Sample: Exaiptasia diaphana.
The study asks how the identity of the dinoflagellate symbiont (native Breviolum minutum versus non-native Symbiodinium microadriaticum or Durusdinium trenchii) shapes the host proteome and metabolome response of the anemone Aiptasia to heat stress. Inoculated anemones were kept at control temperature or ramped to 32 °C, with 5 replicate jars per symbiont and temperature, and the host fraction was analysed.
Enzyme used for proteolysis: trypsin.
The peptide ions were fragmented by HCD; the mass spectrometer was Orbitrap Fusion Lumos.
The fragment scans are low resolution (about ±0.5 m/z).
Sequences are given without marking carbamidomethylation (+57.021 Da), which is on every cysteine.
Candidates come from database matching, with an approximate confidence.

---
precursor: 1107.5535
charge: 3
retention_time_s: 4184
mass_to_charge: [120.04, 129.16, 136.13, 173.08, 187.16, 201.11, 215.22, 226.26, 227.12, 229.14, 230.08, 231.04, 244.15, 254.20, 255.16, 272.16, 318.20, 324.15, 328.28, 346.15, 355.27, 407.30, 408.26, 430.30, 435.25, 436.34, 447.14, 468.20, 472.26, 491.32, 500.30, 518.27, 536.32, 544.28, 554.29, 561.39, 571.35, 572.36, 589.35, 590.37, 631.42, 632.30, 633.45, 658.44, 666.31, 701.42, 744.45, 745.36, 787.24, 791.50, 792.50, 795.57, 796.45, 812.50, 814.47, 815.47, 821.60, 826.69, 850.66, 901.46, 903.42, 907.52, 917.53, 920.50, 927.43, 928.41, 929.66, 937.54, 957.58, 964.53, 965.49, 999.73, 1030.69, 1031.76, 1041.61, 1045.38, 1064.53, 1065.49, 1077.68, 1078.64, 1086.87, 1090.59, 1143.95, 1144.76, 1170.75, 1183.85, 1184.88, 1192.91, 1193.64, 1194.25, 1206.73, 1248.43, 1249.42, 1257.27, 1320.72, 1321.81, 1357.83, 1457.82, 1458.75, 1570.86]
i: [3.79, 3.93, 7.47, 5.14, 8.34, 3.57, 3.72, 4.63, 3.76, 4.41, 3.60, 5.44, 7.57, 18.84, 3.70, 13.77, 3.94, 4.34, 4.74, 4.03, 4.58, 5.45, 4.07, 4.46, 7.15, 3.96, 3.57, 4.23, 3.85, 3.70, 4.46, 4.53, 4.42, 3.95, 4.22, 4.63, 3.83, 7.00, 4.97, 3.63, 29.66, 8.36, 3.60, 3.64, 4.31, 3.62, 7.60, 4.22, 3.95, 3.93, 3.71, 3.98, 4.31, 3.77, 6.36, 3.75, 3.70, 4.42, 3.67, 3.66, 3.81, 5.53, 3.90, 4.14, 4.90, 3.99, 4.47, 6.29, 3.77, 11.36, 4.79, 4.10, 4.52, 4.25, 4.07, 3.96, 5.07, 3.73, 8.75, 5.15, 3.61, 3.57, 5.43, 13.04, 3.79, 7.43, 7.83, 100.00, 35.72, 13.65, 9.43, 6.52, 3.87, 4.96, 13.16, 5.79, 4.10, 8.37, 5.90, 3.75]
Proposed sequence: ATVYTASNEPPEFTIELHNELGYLPVYPR
Probability correct: 0.98
Alternative assignments: nothing close
Formula: C153H226N36O47
Mass error: -0.4 ppm
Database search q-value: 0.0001
Species: Exaiptasia diaphana
Annotated peaks: y5 = 631.42, y6 = 744.45, y7 = 907.52, y8 = 964.53, y9 = 1077.68, y10 = 1206.73, y11 = 1320.72, y12 = 1457.82, y13 = 1570.86, y14^2 = 850.66, y16^2 = 957.58, y20^2 = 1192.91, y21^2 = 1257.27, y23^2 = 1357.83, b2 = 173.08, b5 = 536.32, b9 = 937.54, b5-H2O = 518.27, b6-H2O = 589.35, a3 = 244.15, b3-H2O or y2-H2O = 254.20, y2 or b3 = 272.16, imm. F = 120.04, imm. Y = 136.13, y5 isotope = 632.30, y6 isotope = 745.36, y8 isotope = 965.49, y9 isotope = 1078.64, y11 isotope = 1321.81, y12 isotope = 1458.75